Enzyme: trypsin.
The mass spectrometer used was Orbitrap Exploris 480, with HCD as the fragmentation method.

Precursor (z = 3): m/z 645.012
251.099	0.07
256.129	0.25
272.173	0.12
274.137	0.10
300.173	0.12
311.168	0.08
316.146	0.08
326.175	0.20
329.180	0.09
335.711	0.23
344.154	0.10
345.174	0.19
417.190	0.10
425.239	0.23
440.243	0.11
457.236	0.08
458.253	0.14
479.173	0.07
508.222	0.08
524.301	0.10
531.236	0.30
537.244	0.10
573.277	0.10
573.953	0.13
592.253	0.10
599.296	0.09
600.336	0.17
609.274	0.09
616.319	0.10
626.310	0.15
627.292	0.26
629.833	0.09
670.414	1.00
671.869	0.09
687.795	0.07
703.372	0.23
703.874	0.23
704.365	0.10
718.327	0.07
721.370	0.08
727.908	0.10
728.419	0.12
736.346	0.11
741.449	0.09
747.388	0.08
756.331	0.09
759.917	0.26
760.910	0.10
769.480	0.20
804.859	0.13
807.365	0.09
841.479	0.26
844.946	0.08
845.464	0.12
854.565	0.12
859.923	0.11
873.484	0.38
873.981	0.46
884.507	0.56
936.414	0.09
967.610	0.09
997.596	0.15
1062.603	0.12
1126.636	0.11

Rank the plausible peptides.
SSVALDYAEIDVPEVVVK, 99%

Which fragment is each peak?
- b3-H2O, 256.129
- b3, 274.137
- y6^2+, 335.711
- b4, 345.174
- internal IDVP, 425.239
- b5-H2O, 440.243
- b5, 458.253
- internal DYAE, 479.173
- b6, 573.277
- y6, 670.414
- y12-H2O^2+, 671.869
- b7-H2O, 718.327
- b7, 736.346
- y7, 769.480
- y8, 884.507
- b9, 936.414
- y9, 997.596
- y10, 1126.636

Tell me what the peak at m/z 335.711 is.
m/z 335.711 is identified as y6^2+, representing the last 6 residues (PEVVVK), charge 2+.

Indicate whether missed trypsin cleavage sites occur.
Zero.

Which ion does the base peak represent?
m/z 670.414 = y6; the last 6 residues (PEVVVK), charge 1+.